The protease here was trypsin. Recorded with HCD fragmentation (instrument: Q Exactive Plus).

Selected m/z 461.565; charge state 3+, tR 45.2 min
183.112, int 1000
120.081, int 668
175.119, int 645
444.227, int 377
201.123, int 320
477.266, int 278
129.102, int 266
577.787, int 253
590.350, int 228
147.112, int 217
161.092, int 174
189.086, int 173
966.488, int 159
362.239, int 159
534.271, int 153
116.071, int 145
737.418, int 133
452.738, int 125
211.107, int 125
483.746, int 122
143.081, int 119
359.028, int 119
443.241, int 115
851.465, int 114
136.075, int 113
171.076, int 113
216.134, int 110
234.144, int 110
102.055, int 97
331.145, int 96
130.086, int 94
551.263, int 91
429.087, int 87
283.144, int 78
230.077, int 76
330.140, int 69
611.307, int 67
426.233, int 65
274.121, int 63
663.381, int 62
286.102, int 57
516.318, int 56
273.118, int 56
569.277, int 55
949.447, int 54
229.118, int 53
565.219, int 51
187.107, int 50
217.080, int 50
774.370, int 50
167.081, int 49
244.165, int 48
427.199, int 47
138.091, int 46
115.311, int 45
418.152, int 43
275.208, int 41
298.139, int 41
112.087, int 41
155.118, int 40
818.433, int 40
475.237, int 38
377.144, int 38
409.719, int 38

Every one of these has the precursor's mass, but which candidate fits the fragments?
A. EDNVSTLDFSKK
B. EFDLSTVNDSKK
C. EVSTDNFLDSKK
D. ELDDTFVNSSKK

Final answer: C, EVSTDNFLDSKK. Compare the matched b and y ions: 4 for A, 4 for B, 13 for C and 3 for D.

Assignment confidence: 99%
Labelled peaks: imm(F) (120.081), a2 (201.123), y4 (477.266), y1-H2O (129.102), y10(2+) (577.787), y5 (590.350), y1 (147.112), y8 (966.488), y3 (362.239), y9(2+) (534.271), y6 (737.418), b2-H2O (211.107), y8(2+) (483.746), y7 (851.465), a1 (102.055), y1-NH3 (130.086), y7(2+) (426.233), y10-NH3(2+) (569.277), b2 (229.118), y2 (275.208), b3-H2O (298.139), y8-NH3(2+) (475.237), internal-DNF (377.144)